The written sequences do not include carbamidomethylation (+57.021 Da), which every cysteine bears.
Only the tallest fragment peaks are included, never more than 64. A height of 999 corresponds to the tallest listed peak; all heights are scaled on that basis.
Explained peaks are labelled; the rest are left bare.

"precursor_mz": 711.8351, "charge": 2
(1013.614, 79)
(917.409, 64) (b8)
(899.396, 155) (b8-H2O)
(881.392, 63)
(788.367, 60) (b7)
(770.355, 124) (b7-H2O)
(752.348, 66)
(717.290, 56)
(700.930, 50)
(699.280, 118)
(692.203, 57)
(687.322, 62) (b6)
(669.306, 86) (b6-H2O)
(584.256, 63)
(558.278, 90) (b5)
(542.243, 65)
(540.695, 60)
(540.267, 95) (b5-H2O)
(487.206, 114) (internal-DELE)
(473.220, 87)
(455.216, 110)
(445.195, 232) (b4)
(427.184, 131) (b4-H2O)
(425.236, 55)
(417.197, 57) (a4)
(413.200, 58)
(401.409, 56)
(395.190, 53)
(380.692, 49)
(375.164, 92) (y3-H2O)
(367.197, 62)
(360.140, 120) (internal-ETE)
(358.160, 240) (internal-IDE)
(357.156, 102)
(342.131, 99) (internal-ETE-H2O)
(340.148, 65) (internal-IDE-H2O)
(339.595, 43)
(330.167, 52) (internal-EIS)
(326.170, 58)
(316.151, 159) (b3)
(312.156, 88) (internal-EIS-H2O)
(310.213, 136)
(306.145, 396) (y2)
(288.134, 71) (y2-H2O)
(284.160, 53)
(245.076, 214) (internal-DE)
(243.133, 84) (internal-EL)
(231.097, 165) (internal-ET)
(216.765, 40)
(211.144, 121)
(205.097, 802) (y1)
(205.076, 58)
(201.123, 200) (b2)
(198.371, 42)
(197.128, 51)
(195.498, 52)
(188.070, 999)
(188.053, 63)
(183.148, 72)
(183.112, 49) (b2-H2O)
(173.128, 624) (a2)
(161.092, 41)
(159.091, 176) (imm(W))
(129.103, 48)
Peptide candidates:
1) SIDELETEISTW 0.99
Modifications: none | Molecular formula: C62H95N13O25 | Theoretical neutral mass: 1421.6562 Da | Precursor error: -0.4 ppm | Explained intensity: 61% | From protein: Protein BCP1 (BCP1, Q06338) | Taxon: Saccharomyces cerevisiae | Observed mass: 1421.656 Da

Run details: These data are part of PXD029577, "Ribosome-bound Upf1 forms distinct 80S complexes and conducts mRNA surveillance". Species of origin: Saccharomyces cerevisiae. Conditions of this sample: method: Orbitrap Fusion Lumos, C-terminal FLAG tag dataset. The peptides come from proteins digested with trypsin.